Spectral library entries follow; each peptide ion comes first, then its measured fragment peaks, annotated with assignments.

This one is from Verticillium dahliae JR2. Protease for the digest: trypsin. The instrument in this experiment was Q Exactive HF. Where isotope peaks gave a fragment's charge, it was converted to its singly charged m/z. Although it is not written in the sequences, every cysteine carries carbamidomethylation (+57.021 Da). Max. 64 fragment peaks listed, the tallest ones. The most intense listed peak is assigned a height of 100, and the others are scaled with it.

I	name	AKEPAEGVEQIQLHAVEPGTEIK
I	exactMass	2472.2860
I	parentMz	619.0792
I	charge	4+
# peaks
644.361: 100.00 (y6),
683.335: 57.81 (b7),
260.197: 27.78 (y2),
632.324: 27.32 (b12-NH3²⁺),
943.511: 26.93 (y9),
773.409: 23.60 (y7),
872.470: 23.50 (y8),
200.139: 22.91 (b2),
745.409: 22.20,
258.108: 20.51 (int. EQ),
782.404: 20.28 (b8),
329.181: 18.65 (b3),
353.181: 16.61,
240.098: 16.47 (int. EQ-H2O),
242.149: 15.64 (int. QI),
385.170: 15.25 (int. EPGT),
193.097: 14.97,
1080.579: 14.95,
1080.562: 13.57 (y10),
944.530: 13.11,
640.292: 11.80,
426.232: 11.76 (b4),
665.321: 11.64 (b7-H2O),
298.138: 11.21 (int. EPA),
1193.649: 10.94 (y11),
231.097: 10.47 (int. TE),
626.324: 10.41 (b6),
355.160: 10.33 (int. PAEG),
201.087: 10.29 (int. AE),
888.476: 10.26,
1303.691: 10.06 (y12-H2O),
755.386: 9.80 (y7-H2O),
565.259: 9.74,
454.230: 9.71 (int. PAEGV),
497.268: 9.55 (b5),
251.150: 9.04 (int. LH),
241.081: 8.92,
583.271: 8.73 (int. PAEGVE),
311.171: 8.07 (b3-H2O),
197.128: 8.05,
312.119: 7.92,
498.259: 7.92,
979.508: 7.92,
389.238: 7.81 (y3),
1673.878: 7.78 (y15-H2O),
175.118: 7.62,
218.149: 7.57,
214.155: 7.42 (int. QI-CO),
286.140: 7.37 (int. EGV),
322.138: 7.28,
554.292: 7.28,
1691.884: 7.14 (y15),
240.134: 6.88 (b5-H2O²⁺),
322.685: 6.87 (y6²⁺),
367.161: 6.64,
518.258: 6.45,
1321.692: 5.12 (y12),
602.325: 4.50,
349.152: 4.42,
325.188: 4.41,
437.213: 4.39 (int. HAVE),
773.920: 4.35,
902.481: 4.33,
537.266: 4.27
Estimated probability: 0.99

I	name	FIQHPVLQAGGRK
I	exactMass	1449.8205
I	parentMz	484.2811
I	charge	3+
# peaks
120.081: 100.00 (immonium F),
233.164: 74.22 (a2),
129.102: 55.08 (y1-H2O),
110.072: 41.31 (immonium H),
488.301: 33.81,
249.097: 33.03,
616.352: 27.73 (y6),
925.554: 26.37 (y9),
143.117: 24.26,
417.257: 23.61 (y4),
136.076: 20.70,
175.119: 19.43,
101.072: 19.15 (immonium Q),
147.113: 17.94 (y1),
244.165: 17.80,
248.114: 11.27,
197.128: 10.96 (int. PV),
221.102: 9.23,
360.198: 8.96,
155.081: 8.28,
201.123: 7.81,
722.385: 7.72,
289.161: 7.54,
216.097: 7.20,
209.651: 7.09,
173.092: 7.07,
729.433: 6.92 (y7),
186.124: 6.62,
266.123: 6.61 (int. QH),
300.163: 6.33 (y6-NH3²⁺),
145.933: 5.98,
130.086: 5.97 (y1-NH3),
599.321: 5.86 (y6-NH3),
169.133: 5.80 (int. PV-CO),
895.654: 5.80,
526.276: 5.72 (b4),
165.405: 5.64,
261.159: 5.64 (b2),
424.191: 5.54,
244.193: 5.51,
332.151: 5.42,
102.268: 5.06,
145.645: 4.89
Estimated probability: 0.99

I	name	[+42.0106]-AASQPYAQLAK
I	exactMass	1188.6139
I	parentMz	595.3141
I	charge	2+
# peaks
790.447: 100.00 (y7),
185.092: 80.66 (b2),
357.068: 75.68,
355.069: 63.82,
285.009: 33.13,
216.098: 33.11 (int. SQ),
299.062: 30.62,
254.113: 28.30 (b3-H2O),
272.124: 24.49 (b3),
222.210: 22.99,
86.097: 22.95 (immonium L/I),
147.113: 22.00 (y1),
287.008: 21.08,
460.218: 20.02 (int. QPYA),
101.072: 17.94 (immonium Q),
114.055: 15.16 (b1),
91.058: 10.41,
573.305: 10.07 (int. PYAQL),
244.129: 10.03 (a3),
301.061: 9.78,
530.326: 9.64 (y5),
218.150: 9.52 (y2),
269.124: 8.81,
239.095: 8.80,
901.467: 8.78,
159.076: 8.25 (int. AS),
141.065: 7.59 (int. AS-H2O),
221.083: 7.53,
313.187: 7.09 (int. AQL),
382.170: 6.60 (b4-H2O),
175.119: 6.48,
644.343: 6.37 (int. PYAQLA),
331.232: 6.32 (y3),
129.103: 6.04 (y1-H2O),
130.087: 5.95 (y1-NH3),
303.021: 5.70,
84.045: 5.63 (immonium Q-NH3),
120.081: 5.43,
105.067: 5.40,
156.191: 5.37,
545.309: 5.36,
136.077: 5.09 (immonium Y),
332.161: 5.05 (int. PYA),
167.055: 5.04,
373.077: 4.93,
233.129: 4.89,
84.082: 4.52 (immonium K-NH3)
Estimated probability: 0.99

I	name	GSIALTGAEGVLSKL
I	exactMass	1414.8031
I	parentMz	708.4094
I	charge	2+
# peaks
240.134: 100.00 (b3-H2O),
329.181: 70.02 (b4),
129.102: 65.43,
258.145: 58.45 (b3),
974.552: 54.59 (y10),
873.505: 41.06 (y9),
460.314: 40.36 (y4),
216.134: 40.31 (int. SK),
347.229: 37.01 (y3),
260.196: 34.64 (y2),
311.171: 27.83 (b4-H2O),
1087.633: 25.39 (y11),
185.129: 21.24 (int. IA),
412.219: 15.42,
616.406: 14.60 (y6),
301.186: 13.01 (a4),
157.134: 12.49 (int. IA-CO),
329.219: 11.11 (y3-H2O),
414.271: 10.89 (a5),
424.253: 10.88 (b5-H2O),
254.151: 10.40,
1158.667: 10.00 (y12),
628.328: 9.00,
515.245: 8.70,
397.245: 8.14,
745.442: 7.79 (y7),
525.299: 7.79 (b6-H2O),
230.150: 7.57 (a3),
610.317: 7.57,
212.140: 7.19,
442.267: 6.96 (b5),
497.236: 6.96,
386.203: 6.84,
600.329: 6.65 (b7),
284.161: 6.40,
396.259: 6.17,
414.200: 6.12,
308.197: 6.02,
394.209: 5.99,
507.294: 5.78,
173.129: 5.67 (int. SI-CO),
201.123: 5.66 (int. SI),
385.210: 5.18,
326.210: 5.10,
816.478: 5.05 (y8),
1159.686: 5.03,
266.149: 3.45,
258.113: 3.42,
430.229: 3.37,
136.076: 3.33,
240.162: 3.16,
311.208: 3.13,
499.290: 3.06,
487.250: 2.99,
527.279: 2.96,
242.150: 2.96,
956.529: 2.93 (y10-H2O),
201.087: 2.84 (int. AE),
198.124: 2.75 (int. SK-H2O),
230.112: 2.74 (int. TGA),
193.097: 2.70,
529.259: 2.66,
145.061: 2.66 (b2),
159.076: 2.59 (int. TG)
Estimated probability: 0.99

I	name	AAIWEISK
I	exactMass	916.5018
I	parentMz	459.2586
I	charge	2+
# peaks
86.097: 100.00 (immonium L/I),
120.081: 59.38,
115.087: 32.67 (a2),
662.349: 27.98 (y5),
267.150: 27.27,
129.102: 20.18 (y1-H2O),
234.145: 18.82 (y2),
143.082: 18.37 (b2),
316.130: 15.23 (int. WE),
347.229: 14.88 (y3),
476.270: 13.70 (y4),
84.081: 11.10 (immonium K-NH3),
147.113: 10.47 (y1),
622.334: 9.25,
429.212: 9.16 (int. IWE),
157.133: 9.13,
159.092: 9.11 (immonium W),
72.081: 8.62,
272.175: 7.24 (int. IW-CO),
141.102: 6.59,
110.072: 6.35,
136.076: 6.10,
300.169: 5.95 (int. IW),
70.066: 5.40,
775.435: 3.60 (y6),
87.056: 3.40,
295.144: 2.85,
102.092: 2.76,
130.087: 2.50 (y1-NH3),
523.272: 2.39,
294.180: 2.35,
216.134: 2.33 (y2-H2O),
305.114: 2.24,
187.087: 1.98,
157.098: 1.90,
195.087: 1.81,
262.842: 1.79,
621.337: 1.78,
95.634: 1.72,
235.105: 1.71,
306.587: 1.70,
209.216: 1.69,
200.138: 1.63,
239.319: 1.61,
246.320: 1.60,
106.548: 1.57,
371.198: 1.56,
115.342: 1.49
Estimated probability: 0.99